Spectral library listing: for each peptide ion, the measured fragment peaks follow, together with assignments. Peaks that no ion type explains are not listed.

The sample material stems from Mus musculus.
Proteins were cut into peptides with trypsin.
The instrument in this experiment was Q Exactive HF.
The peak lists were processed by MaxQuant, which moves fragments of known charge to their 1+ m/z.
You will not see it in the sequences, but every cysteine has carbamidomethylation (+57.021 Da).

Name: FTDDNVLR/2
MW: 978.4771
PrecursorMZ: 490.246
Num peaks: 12
72.081 13 V immonium
74.060 3 T immonium
86.096 14 L/I immonium
120.080 100 F immonium
175.119 11 y1
221.128 21 a2
249.123 9 b2
288.204 2 y2
501.310 7 y4
616.337 9 y5
731.363 18 y6
832.405 5 y7
How sure: 99%

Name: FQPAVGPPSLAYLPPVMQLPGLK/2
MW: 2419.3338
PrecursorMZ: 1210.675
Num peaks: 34
169.096 18 internal PA
252.134 2 internal GPP
259.105 5 b2-NH3
260.195 2 y2
264.133 2 internal PPS-H2O
268.164 17 internal PAV
276.133 23 b2
282.144 4 internal PPS
294.180 5 internal PPV
325.187 4 internal PAVG
351.202 4 internal VGPP
373.186 3 b3
395.227 5 internal PPSL
414.269 39 y4
425.220 4 internal PPVM
444.222 4 b4
466.265 4 internal PPSLA
525.285 2 b5-H2O
527.356 4 y5
553.277 10 internal PPVMQ
600.310 2 b6
629.329 5 internal PPSLAY
655.412 2 y6
666.362 26 internal PPVMQL
786.447 4 y7
982.569 4 y9
1079.622 100 y10
1192.708 12 y11
1355.767 7 y12
1426.812 6 y13
1539.873 2 y14
1723.961 4 y16
1821.026 12 y17
1878.048 6 y18
How sure: 99%

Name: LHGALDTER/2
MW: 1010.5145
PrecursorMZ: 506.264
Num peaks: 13
84.044 8 E-H2O immonium
86.096 39 L/I immonium
102.055 12 E immonium
110.071 100 H immonium
112.087 12 R-NH3 immonium
158.092 14 y1-NH3
175.119 73 y1
223.155 21 a2
251.150 52 b2
405.209 16 y3
704.357 12 y6
761.375 51 y7
898.437 63 y8
How sure: 98%

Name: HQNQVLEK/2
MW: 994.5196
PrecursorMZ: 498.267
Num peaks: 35
72.081 18 V immonium
84.044 12 E-H2O immonium
84.081 26 K-NH3 immonium
86.096 23 L/I immonium
101.070 4 Q immonium
101.107 2 K immonium
102.055 12 E immonium
110.071 100 H immonium
129.102 31 y1-H2O
130.086 24 y1-NH3
147.112 29 y1
215.140 3 internal LE-CO
243.108 9 internal QN
243.131 4 internal LE
246.104 3 b4-NH3++
248.114 5 b2-H2O
249.098 11 b2-NH3
258.144 27 y2-H2O
266.124 20 b2
276.156 12 y2
304.150 4 b5++
341.218 7 internal QVL
342.176 8 internal NQV
362.157 4 b3-H2O
371.165 2 internal QNQ
380.162 2 b3
389.238 7 y3
420.730 3 y7-H2O++
488.307 2 y4
508.225 37 b4
579.296 4 a5
590.264 2 b5-NH3
607.292 21 b5
720.377 3 b6
730.401 6 y6
How sure: 99%